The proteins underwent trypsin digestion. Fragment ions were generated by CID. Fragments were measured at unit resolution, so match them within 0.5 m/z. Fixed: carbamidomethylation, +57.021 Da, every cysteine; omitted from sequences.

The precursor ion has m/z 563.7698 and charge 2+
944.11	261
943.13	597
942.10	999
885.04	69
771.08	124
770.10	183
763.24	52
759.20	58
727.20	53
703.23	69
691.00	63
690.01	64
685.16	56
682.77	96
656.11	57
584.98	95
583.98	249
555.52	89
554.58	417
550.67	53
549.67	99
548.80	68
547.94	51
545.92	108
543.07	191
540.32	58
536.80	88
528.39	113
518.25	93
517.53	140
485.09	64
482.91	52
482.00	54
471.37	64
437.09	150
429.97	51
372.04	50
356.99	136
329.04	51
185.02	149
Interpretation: AIGDWFFDR (prob. 99%)
Modifications: none; Molecular formula: C54H71N13O14; Error: +0.6 ppm; Intensity explained: 63%; Bonds covered: 6 of 8; Neutral mass: 1125.525 Da; Order taken from the database: F7-R9
Interpreted peaks:
944.11	261 ?
943.13	597 y_7 iso1
942.10	999 y_7
885.04	69 y_6
771.08	124 ?
770.10	183 y_5
763.24	52 ?
759.20	58 ?
727.20	53 ?
703.23	69 ?
691.00	63 ?
690.01	64 b_6
685.16	56 ?
682.77	96 ?
656.11	57 ?
584.98	95 y_4 iso1
583.98	249 y_4
555.52	89 ?
554.58	417 parent-18^2
550.67	53 ?
549.67	99 ?
548.80	68 ?
547.94	51 ?
545.92	108 ?
543.07	191 b_5
540.32	58 ?
536.80	88 ?
528.39	113 y_8^2
518.25	93 ?
517.53	140 ?
485.09	64 ?
482.91	52 ?
482.00	54 ?
471.37	64 ?
437.09	150 y_3
429.97	51 ?
372.04	50 ?
356.99	136 b_4
329.04	51 a_4
185.02	149 b_2